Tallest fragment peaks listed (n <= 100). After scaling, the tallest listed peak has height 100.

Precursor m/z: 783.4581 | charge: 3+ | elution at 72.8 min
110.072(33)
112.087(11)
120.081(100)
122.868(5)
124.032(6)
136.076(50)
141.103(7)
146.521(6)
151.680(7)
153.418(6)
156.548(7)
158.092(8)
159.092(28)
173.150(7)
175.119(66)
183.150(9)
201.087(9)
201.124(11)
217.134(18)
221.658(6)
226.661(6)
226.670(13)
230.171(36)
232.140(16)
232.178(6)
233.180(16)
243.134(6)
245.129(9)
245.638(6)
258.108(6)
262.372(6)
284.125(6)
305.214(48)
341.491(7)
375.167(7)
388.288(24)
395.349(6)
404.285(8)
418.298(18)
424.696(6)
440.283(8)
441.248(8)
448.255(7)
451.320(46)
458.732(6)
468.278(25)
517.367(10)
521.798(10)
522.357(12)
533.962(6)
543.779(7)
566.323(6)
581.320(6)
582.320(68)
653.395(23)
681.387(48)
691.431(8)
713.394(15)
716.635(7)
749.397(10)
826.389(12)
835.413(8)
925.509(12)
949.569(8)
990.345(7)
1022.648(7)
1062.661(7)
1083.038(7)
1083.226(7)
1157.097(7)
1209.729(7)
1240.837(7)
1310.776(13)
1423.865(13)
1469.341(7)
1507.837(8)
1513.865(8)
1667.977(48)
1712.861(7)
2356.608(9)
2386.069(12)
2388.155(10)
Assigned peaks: {"175.119": "y1 +R", "949.569": "y5", "1062.661": "y6 +I", "1209.729": "y7 +F", "1310.776": "y8 +T", "1423.865": "y9 +L", "1667.977": "y11 +PF", "468.278": "b1 +(tmtpro)-Y", "582.320": "b2 +N", "681.387": "b3 +V", "925.509": "b5 +PF", "158.092": "y1-NH3", "440.283": "a1", "653.395": "a3", "217.134": "internal PF-CO", "245.129": "internal PF", "112.087": "imm R-NH3", "120.081": "imm F", "136.076": "imm Y", "305.214": "intact tag"}
Interpretation: (tmtpro)-YNVPFLTFINK(tmtpro)LDR [99%]
Modified residues: a TMTpro tag on the N-terminus and a TMTpro tag on K11; Mass error: -1.0 ppm; Share of listed intensity explained: 48%; Backbone bonds with an ion: 9 of 13; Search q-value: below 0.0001; Measured neutral mass: 2347.352 Da; Stretches of unproven order: P4-F5, N10-D13

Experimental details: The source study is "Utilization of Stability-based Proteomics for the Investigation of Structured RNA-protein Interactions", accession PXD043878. The material is from Homo sapiens. Conditions of this sample: strain: LNCaP; material: nuclear lysate. Digestion enzyme: trypsin. Recorded with HCD fragmentation (instrument: Orbitrap Exploris 480).